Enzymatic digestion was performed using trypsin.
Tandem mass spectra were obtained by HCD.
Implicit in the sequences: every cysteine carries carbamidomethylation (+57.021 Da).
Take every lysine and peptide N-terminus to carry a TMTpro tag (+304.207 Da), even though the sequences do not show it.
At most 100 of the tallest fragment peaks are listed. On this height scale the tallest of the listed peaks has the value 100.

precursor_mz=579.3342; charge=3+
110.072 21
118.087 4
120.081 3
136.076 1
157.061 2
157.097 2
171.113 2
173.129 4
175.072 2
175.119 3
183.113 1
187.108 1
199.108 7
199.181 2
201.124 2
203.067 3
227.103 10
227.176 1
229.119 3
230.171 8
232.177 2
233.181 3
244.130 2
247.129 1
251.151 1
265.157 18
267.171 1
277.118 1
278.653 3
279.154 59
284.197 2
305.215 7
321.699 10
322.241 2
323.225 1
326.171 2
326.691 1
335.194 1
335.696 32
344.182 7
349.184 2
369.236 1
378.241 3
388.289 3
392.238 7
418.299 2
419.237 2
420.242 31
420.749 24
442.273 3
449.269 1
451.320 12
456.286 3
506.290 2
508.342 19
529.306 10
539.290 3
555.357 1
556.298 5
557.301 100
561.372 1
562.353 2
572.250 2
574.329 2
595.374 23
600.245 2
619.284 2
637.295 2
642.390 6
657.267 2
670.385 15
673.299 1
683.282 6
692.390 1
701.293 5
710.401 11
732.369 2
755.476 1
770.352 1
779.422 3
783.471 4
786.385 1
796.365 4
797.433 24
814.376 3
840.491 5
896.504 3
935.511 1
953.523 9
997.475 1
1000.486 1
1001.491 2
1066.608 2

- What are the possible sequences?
  DHLLGVSDSGK, 99%

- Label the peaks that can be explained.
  [(557.301, "b2"), (279.154, "b2 2+"), (335.696, "b3 2+"), (420.242, "b1"), (420.749, "b5 2+"), (797.433, "y5"), (595.374, "y3"), (110.072, "immonium H"), (508.342, "y2"), (670.385, "b3"), (451.320, "y1"), (710.401, "y4"), (529.306, "a2"), (953.523, "y7"), (305.215, "tag ion"), (392.238, "b4 2+"), (642.390, "a3"), (840.491, "b5"), (783.471, "b4"), (539.290, "b2-H2O"), (203.067, "int(SD)"), (779.422, "y5-H2O"), (896.504, "y6"), (175.072, "int(SD-CO)"), (171.113, "int(LG)"), (157.097, "int(GV)"), (1066.608, "y8"), (199.181, "int(LL-CO)"), (244.130, "int(GVS)"), (284.197, "int(LLG)"), (326.691, "b3-H2O 2+"), (935.511, "y7-H2O"), (692.390, "y4-H2O"), (227.176, "int(LL)"), (187.108, "int(VS)"), (755.476, "a4"), (251.151, "int(HL)")]

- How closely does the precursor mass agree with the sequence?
  Computed m/z 579.3327, giving +2.7 ppm error.